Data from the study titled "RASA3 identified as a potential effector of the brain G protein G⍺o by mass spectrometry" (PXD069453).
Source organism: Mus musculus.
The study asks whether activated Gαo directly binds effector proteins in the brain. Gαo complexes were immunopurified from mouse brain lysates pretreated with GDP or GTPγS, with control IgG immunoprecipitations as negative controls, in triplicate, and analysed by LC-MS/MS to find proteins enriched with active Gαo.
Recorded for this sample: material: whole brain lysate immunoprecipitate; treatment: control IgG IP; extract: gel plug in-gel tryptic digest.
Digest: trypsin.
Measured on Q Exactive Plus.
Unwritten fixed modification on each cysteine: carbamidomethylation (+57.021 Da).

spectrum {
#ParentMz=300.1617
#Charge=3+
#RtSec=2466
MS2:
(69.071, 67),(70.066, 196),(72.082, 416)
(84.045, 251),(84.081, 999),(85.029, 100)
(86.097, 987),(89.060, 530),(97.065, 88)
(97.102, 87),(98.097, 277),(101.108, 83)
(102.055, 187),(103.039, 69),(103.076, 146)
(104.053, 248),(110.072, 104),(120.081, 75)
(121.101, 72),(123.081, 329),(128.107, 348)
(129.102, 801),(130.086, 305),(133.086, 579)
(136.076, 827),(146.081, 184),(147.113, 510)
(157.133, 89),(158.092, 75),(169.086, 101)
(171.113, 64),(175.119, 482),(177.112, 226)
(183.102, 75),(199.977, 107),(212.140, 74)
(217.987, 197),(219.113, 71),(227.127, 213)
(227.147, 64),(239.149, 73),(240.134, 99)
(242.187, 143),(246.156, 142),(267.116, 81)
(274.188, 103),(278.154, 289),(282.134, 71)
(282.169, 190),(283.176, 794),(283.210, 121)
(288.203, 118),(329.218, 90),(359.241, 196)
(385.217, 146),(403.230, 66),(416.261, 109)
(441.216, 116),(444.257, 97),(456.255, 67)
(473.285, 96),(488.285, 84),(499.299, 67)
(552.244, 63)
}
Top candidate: KLSEYMK
Estimated probability: 98%
Lower-ranked matches: nothing close
Modified residues: none
Calculated mass: 897.4630 Da
Explained intensity: 42%
Backbone bonds with an ion: 5 of 6
Residues the ladder does not order: K1-L2
Ion assignments: 84.081 is immonium K-NH3 | 86.097 is immonium L/I | 136.076 is immonium Y | 129.102 is y1-H2O+ | 147.113 is y1+ | 130.086 is y1-NH3+ | 278.154 is y2+ | 84.045 is immonium E-H2O | 104.053 is immonium M | 102.055 is immonium E | 242.187 is b2+ | 441.216 is y3+ | 329.218 is b3+ | 101.108 is a1+ | 552.244 is y4-H2O+